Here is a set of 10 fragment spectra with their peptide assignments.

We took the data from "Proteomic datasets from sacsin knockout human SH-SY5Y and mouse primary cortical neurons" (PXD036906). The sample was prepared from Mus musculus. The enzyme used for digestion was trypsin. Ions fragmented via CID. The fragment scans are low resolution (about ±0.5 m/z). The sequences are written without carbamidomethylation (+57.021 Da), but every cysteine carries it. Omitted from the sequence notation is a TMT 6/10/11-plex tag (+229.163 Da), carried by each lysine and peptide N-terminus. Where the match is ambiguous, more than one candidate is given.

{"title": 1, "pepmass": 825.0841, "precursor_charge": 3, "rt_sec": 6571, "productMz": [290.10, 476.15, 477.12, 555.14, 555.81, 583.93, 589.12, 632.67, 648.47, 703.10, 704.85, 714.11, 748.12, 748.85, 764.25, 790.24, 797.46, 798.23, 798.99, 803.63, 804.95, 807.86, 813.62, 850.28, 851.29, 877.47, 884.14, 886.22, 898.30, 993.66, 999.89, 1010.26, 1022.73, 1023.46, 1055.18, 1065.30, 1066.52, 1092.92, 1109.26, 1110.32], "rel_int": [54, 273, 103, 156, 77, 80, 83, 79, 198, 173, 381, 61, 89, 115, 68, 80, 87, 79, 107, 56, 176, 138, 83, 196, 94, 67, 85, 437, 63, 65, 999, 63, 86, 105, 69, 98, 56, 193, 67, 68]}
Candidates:
#1 FDATQAFVGELSQFNIWDR (confidence 90%)
Peak labels: y2+ (290.10); y3+ (476.15); y4+ (589.12); y5+ (703.10); y6+ (850.28); y8+ (1065.30); b7+ (1010.26); b8++ (555.14); b9++ (583.93); b10++ (648.47); b11++ (704.85); b12++ (748.85); b14++ (886.22); b16++ (999.89); b17++ (1092.92); a5+ (764.25); y3+ M+1 (477.12); y6+ M+1 (851.29)

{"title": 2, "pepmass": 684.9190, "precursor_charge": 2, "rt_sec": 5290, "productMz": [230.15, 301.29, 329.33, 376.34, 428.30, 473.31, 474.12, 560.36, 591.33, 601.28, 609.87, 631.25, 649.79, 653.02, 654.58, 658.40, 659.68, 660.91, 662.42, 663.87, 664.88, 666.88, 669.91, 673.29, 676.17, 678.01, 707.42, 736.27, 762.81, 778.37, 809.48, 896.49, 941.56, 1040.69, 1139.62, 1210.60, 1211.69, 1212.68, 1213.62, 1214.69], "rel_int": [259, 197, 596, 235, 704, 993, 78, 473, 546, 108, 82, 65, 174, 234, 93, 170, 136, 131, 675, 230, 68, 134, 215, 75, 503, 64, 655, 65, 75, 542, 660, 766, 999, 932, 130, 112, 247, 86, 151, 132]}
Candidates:
#1 VVYAFSPK (confidence 99%)
Peak labels: y1+ (376.34); y2+ (473.31); y3+ (560.36); y4+ (707.42); y5+ (778.37); y6+ (941.56); y7+ (1040.69); b1+ (329.33); b2+ (428.30); b3+ (591.33); b4+ (662.42); b5+ (809.48); b6+ (896.49); a1+ (301.29); precursor-H2O++ (676.17); y2+ M+1 (474.12)

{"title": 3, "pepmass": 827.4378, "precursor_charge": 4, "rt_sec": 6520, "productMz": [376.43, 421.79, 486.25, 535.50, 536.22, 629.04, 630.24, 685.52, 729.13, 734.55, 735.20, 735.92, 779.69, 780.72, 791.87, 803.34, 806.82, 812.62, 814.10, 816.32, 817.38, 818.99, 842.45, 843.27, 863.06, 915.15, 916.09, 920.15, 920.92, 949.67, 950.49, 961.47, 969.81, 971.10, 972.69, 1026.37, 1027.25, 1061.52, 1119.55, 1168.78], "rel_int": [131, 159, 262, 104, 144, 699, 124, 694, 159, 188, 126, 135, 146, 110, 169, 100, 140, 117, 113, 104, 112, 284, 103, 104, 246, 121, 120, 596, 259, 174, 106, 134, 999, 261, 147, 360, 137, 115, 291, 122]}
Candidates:
#1 GDITLLEVDAIVNAANASLLGGGGVDGCIHR (confidence 90%)
Peak labels: y15++ (734.55); y20++ (969.81); y21++ (1026.37); y22++ (1061.52); b5+ (729.13); b6+ (842.45); y16++ or b13++ (791.87); b15++ or y18++ (863.06); b16++ or y19++ (920.15); y24++ or b22++ (1168.78)

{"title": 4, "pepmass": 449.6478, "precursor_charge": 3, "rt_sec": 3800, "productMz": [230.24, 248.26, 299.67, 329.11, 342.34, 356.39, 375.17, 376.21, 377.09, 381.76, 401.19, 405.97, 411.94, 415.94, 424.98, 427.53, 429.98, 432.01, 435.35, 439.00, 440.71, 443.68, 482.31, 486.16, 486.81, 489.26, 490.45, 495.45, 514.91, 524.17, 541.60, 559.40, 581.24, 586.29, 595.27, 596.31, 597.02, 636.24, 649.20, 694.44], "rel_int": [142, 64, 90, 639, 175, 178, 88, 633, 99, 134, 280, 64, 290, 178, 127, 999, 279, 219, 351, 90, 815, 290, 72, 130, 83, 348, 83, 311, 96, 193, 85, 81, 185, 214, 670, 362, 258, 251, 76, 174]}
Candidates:
#1 RLVLFLK (confidence 99%)
Peak labels: y1+ (376.21); y2+ (489.26); y3+ (636.24); y4++ (375.17); y5++ (424.98); b3++ (299.67); b4++ (356.39); b5++ (429.98); b6++ (486.16); b2-NH3+ (482.31); b3-NH3+ (581.24); precursor-H2O+++ (443.68); y1+ M+1 (377.09); y2+ M+1 (490.45)

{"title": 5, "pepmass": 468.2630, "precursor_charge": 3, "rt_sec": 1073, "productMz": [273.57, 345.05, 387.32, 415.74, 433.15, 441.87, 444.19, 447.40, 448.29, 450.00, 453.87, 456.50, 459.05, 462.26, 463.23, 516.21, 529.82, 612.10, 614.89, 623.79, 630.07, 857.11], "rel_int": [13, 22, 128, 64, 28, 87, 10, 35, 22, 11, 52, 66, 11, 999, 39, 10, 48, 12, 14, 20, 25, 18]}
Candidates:
#1 DRETRPFPR (confidence 95%)
Peak labels: y4+ (516.21); y6++ (387.32); y8++ (529.82); b1+ (345.05); b3+ (630.07); precursor-H2O+++ (462.26)

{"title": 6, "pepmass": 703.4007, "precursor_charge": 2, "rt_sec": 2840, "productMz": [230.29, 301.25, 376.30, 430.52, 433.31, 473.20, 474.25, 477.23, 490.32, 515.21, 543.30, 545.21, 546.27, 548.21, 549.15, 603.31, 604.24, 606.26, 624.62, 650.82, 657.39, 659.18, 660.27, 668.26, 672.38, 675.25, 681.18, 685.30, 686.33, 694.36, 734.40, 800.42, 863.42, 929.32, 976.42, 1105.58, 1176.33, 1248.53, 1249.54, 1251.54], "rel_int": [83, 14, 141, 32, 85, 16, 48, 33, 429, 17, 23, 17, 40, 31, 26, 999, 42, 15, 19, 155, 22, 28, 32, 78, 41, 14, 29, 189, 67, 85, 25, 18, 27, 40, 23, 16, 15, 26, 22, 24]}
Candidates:
#1 AELEQETK (confidence 90%)
Peak labels: y1+ (376.30); y2+ (477.23); y3+ (606.26); y4+ (734.40); y5+ (863.42); y6+ (976.42); y7+ (1105.58); b1+ (301.25); b3+ (543.30); b4+ (672.38); b5+ (800.42); b6+ (929.32); precursor-H2O++ (694.36)

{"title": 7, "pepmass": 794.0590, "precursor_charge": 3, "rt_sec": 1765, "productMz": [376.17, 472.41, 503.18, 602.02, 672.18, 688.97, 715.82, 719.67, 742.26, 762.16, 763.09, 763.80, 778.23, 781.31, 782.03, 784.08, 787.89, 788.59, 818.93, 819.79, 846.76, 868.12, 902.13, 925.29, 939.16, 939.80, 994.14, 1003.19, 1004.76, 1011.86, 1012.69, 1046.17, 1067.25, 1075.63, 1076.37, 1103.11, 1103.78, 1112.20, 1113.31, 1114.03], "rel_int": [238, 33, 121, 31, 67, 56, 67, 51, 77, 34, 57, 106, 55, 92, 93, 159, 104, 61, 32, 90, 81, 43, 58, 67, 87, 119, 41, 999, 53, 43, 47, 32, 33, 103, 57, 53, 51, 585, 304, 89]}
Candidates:
#1 GSEVSPRPGSCSMGPSSDK (confidence 99%)
Peak labels: y1+ (376.17); y5+ (762.16); y12++ (719.67); y14++ (846.76); y16++ (939.80); b3+ (503.18); b12++ (715.82); b13++ (781.31); b16++ (902.13); b18++ (1003.19); precursor-H2O+++ (787.89)

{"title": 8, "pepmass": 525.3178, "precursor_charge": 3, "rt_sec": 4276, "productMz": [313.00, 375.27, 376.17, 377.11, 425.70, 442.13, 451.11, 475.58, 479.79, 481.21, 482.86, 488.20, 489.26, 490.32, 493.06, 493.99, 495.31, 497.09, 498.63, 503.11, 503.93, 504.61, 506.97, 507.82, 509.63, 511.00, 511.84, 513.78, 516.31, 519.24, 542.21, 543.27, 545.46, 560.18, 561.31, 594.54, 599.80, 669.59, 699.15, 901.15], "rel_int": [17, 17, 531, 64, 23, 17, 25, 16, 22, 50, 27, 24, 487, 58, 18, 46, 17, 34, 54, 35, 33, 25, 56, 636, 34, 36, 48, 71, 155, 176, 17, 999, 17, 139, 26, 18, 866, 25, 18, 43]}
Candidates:
#1 CIPVSDLALK (confidence 99%)
Peak labels: y1+ (376.17); y2+ (489.26); y3+ (560.18); b2+ (503.11); b6+ (901.15); b6++ (451.11); b7++ (507.82); b8++ (543.27); b9++ (599.80); b7-H2O++ (498.63); precursor-H2O+++ (519.24); y1+ M+1 (377.11); y2+ M+1 (490.32); y3+ M+1 (561.31)

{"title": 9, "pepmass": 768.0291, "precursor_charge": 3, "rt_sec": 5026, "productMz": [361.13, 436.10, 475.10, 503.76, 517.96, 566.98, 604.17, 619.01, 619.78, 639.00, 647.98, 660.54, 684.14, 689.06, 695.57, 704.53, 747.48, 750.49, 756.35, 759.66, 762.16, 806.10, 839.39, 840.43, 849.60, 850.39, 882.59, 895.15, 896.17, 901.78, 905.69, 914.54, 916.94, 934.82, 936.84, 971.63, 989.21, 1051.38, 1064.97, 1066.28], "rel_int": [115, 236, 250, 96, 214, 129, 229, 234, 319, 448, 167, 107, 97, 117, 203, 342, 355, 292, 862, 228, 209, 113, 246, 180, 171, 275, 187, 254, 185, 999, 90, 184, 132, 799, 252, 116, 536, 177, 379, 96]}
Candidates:
#1 DFQWTDNTGLQYENWR (confidence 90%)
Peak labels: y2+ (361.13); y3+ (475.10); y4+ (604.17); y6+ (895.15); b4+ (806.10); b8++ (619.78); b9++ (647.98); b10++ (704.53); b13++ (914.54); b14++ (971.63); b15++ (1064.97); b9-H2O++ (639.00); y14++ or b13-H2O++ (905.69); precursor-H2O+++ (762.16); y6+ M+1 (896.17)

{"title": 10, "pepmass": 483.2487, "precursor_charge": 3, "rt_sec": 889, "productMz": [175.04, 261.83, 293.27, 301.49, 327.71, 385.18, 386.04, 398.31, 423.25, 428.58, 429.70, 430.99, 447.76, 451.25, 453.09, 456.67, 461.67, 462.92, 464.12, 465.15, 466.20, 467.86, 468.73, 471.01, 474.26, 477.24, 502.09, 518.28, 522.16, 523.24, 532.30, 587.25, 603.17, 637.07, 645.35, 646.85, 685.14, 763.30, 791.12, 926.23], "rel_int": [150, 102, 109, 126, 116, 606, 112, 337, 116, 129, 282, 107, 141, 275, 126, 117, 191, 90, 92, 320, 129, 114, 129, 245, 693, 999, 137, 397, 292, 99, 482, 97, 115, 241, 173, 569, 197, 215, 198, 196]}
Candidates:
#1 SGQTCYHPIR (confidence 99%)
Peak labels: y1+ (175.04); y3+ (385.18); y4+ (522.16); y5+ (685.14); y6++ (423.25); b3+ (502.09); b4+ (603.17); b5+ (763.30); b6+ (926.23); b6++ (464.12); b7++ (532.30); b9++ (637.07); precursor-H2O+++ (477.24); y3+ M+1 (386.04); y4+ M+1 (523.24)